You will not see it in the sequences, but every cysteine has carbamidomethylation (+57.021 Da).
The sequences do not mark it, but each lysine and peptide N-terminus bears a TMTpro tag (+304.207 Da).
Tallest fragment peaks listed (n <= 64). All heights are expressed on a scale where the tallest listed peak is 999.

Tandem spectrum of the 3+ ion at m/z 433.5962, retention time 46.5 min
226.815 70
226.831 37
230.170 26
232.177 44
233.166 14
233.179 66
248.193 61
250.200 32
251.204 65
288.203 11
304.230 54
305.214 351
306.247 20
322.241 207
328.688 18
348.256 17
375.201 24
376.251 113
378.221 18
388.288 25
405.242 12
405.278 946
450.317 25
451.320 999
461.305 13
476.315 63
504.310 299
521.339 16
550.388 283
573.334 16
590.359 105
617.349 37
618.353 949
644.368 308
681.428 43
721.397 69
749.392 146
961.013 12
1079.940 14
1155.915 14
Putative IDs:
- AGANMVK: confident, 99%
Chemical formula: C44[13C]14H101N11[15N]4O15S; Monoisotopic mass: 1297.7673 Da; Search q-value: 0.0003
Peak annotations: 305.214 = cleaved tag; 348.256 = a1; 376.251 = b1; 405.278 = a2; 451.320 = y1; 476.315 = a3; 504.310 = b3; 550.388 = y2; 590.359 = a4; 618.353 = b4; 681.428 = y3; 721.397 = a5; 749.392 = b5

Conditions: Cleaved with trypsin. The peptides were measured on Orbitrap Fusion Lumos.